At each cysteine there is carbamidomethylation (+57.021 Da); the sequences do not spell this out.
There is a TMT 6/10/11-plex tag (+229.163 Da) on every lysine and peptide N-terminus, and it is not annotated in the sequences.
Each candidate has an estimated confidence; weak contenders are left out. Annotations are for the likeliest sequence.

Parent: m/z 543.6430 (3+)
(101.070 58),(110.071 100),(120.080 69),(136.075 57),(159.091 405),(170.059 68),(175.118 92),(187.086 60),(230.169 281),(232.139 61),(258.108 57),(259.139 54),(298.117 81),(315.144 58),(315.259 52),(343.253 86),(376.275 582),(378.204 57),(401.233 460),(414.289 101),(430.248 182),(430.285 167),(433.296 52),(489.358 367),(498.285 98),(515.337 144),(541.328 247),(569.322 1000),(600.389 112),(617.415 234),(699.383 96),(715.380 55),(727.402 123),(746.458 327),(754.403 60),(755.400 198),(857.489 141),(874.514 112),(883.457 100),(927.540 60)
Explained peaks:
m/z 376.275: y1
m/z 489.358: y2
m/z 617.415: y3
m/z 746.458: y4
m/z 874.514: y5
m/z 401.233: b2
m/z 498.285: b3
m/z 569.322: b4
m/z 755.400: b5
m/z 883.457: b6
m/z 600.389: y3-NH3
m/z 857.489: y5-NH3
m/z 541.328: a4
m/z 727.402: a5
m/z 258.108: internal QE
m/z 315.144: internal WQ
m/z 101.070: immonium Q
m/z 159.091: immonium W
m/z 230.169: tag ion
Match: GNPAWQEQLK
Estimated probability: 0.99
Calculated monoisotopic mass: 1627.9088 Da | Precursor mass error: -1.0 ppm | Intensity explained: 74% | Bond coverage: 8 of 9 | From protein: Glutamate--tRNA ligase (EPRS1, A0ABI7W2Q3) | Position in protein: 130-139 | Organism: Felis catus | Measured neutral mass: 1627.907 Da | Order not fixed by the main ion series: G1-N2

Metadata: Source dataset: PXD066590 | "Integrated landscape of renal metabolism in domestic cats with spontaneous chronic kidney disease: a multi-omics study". Species: Felis catus. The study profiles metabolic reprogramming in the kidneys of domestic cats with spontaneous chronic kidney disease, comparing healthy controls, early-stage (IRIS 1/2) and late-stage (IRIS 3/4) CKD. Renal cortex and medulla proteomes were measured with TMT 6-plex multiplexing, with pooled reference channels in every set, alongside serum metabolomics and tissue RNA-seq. Conditions of this sample: material: kidney cortex. Enzyme used for proteolysis: trypsin. Acquired on Orbitrap Fusion Lumos.